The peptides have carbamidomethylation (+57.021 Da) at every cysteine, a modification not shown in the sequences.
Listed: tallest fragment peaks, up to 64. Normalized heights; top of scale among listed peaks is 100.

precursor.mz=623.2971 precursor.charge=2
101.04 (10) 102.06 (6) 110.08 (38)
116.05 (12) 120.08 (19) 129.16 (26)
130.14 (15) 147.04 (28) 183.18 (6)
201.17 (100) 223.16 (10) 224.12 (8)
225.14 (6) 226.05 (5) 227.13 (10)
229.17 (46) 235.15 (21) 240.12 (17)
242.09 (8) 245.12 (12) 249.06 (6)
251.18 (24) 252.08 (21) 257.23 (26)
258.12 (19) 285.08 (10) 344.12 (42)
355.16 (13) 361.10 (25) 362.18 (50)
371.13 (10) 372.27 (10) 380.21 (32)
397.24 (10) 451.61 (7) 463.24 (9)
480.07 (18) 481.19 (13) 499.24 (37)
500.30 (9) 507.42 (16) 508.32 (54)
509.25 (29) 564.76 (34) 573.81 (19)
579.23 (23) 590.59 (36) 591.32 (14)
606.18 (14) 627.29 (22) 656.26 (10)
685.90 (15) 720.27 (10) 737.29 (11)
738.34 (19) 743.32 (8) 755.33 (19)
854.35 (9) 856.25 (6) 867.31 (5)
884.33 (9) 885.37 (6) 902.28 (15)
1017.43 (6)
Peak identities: H immonium 110.08, F immonium 120.08, y1 147.04, a2 201.17, b2 229.17, y2-18 257.23, b3 344.12, y3 362.18, y7^2 451.61, a4 463.24, y4 499.24, y4 M+1 500.30, y9-18^2 564.76, y9^2 573.81, y5 627.29, y6-17 738.34, y6 755.33, b7-17 867.31, b7 884.33, y7 902.28, y8 1017.43
Proposed peptide: VEDFQQHSQK
How sure: 99%
Modifications: none
Share of listed intensity explained: 46%
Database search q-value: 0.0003
Measured neutral mass: 1244.580 Da

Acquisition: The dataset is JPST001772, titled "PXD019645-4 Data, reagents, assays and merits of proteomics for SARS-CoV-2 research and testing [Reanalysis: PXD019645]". Spectral libraries for DIA and PRM assays of viral proteins were also generated. The digest was prepared with trypsin. Run on Orbitrap Fusion Lumos. Fragment masses are of low resolution, good to about 0.5 m/z.